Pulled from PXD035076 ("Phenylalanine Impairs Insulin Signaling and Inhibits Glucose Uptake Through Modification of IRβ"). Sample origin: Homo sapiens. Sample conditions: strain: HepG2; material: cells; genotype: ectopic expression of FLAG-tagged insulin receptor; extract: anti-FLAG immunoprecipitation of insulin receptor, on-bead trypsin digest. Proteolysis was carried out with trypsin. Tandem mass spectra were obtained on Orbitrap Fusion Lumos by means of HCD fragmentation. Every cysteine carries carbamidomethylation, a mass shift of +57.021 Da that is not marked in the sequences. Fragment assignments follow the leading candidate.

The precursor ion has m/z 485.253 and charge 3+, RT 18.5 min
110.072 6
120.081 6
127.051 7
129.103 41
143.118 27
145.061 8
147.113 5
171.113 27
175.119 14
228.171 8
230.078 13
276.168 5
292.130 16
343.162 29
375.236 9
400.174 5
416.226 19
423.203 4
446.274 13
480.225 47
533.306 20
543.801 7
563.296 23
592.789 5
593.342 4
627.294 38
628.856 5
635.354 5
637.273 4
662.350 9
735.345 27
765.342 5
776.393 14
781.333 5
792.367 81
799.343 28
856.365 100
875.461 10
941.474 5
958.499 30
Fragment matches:
a2: 143.118
b2: 171.113
y1: 175.119
int. VNE: 343.162
y3: 375.236
y4: 446.274
int. AVKT(+79.97): 480.225
y5: 533.306
y10-H3PO4²⁺: 543.801
y10²⁺: 592.789
y12-H3PO4²⁺: 628.856
y6: 662.350
y7: 776.393
y8: 875.461
y9-H3PO4: 958.499
Best hit: VAVKT(+79.97)VNESASLR
Estimated probability: 99%
Mods: phosphorylation on T5 | Elemental formula: C58H105N18O23P | Intensity explained: 36% | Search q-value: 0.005 | Protein's organism: Homo sapiens | Measured neutral mass: 1452.737 Da